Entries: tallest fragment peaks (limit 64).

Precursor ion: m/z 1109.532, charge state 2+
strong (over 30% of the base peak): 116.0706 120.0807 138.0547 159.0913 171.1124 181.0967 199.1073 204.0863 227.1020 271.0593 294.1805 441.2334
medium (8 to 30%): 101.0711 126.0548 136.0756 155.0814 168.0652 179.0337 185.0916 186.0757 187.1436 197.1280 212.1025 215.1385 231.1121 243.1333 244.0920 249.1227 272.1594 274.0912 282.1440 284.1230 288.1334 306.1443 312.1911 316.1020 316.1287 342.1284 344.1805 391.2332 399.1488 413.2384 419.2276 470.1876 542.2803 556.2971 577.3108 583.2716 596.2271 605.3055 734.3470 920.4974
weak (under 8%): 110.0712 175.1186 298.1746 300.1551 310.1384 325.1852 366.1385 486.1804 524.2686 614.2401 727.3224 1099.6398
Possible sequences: {"FTGLWESGPEDQLTTPTLEP": "probable, 90%"}
Theoretical neutral mass: 2217.0477 Da; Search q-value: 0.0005
Fragment ions: 101.0711 immonium Q; 116.0706 y1; 120.0807 immonium F; 159.0913 immonium W; 227.1020 y2-H2O; 231.1121 b2-H2O; 249.1227 b2; 272.1594 internal-TGL; 282.1440 internal-TTP-H2O; 284.1230 internal-GPE; 288.1334 b3-H2O; 294.1805 internal-PTL-H2O; 300.1551 internal-TTP; 306.1443 b3; 312.1911 internal-PTL; 342.1284 internal-PED; 344.1805 internal-TLE; 391.2332 a4; 399.1488 internal-GPED; 413.2384 internal-LTTP; 419.2276 b4; 441.2334 y4-H2O; 470.1876 internal-PEDQ; 556.2971 y5; 577.3108 a5; 583.2716 internal-PEDQL; 605.3055 b5; 734.3470 b6

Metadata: This sample is of Rattus norvegicus origin. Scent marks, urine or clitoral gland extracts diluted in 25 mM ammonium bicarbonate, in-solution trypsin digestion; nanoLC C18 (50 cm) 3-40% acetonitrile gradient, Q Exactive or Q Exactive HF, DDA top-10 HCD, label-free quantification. Experimental condition: method: nanoLC-MS/MS, data-dependent acquisition, label-free. Enzyme used for proteolysis: trypsin.